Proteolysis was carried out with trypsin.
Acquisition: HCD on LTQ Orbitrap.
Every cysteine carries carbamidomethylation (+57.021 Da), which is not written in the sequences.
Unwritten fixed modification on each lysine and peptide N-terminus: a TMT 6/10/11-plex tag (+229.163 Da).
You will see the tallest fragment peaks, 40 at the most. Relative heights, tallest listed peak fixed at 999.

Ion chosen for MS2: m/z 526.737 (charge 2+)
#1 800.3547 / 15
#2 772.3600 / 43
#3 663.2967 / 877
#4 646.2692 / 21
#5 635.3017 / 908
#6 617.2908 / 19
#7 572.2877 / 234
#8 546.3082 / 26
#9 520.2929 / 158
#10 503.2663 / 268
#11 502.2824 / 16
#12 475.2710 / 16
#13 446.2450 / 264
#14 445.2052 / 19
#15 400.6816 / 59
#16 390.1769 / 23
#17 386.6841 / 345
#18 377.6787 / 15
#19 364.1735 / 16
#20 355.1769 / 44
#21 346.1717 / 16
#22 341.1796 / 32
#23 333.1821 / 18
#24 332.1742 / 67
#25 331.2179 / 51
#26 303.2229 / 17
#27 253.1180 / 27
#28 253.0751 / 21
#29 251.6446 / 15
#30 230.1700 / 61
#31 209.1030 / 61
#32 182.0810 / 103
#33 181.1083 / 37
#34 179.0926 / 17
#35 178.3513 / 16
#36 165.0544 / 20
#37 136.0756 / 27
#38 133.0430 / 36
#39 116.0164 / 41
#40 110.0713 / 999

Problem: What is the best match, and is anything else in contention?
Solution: {"TDGCHAY": "99%"}

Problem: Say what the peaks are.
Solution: 110.0713 = immonium H, 133.0430 = immonium C(cam), 136.0756 = immonium Y, 181.1083 = HA-CO internal, 182.0810 = y1, 209.1030 = HA internal, 230.1700 = whole tag, 253.1180 = y2, 303.2229 = a1, 331.2179 = b1, 390.1769 = y3, 400.6816 = b5²⁺, 446.2450 = b2, 475.2710 = a3, 503.2663 = b3, 635.3017 = a4, 663.2967 = b4, 772.3600 = a5, 800.3547 = b5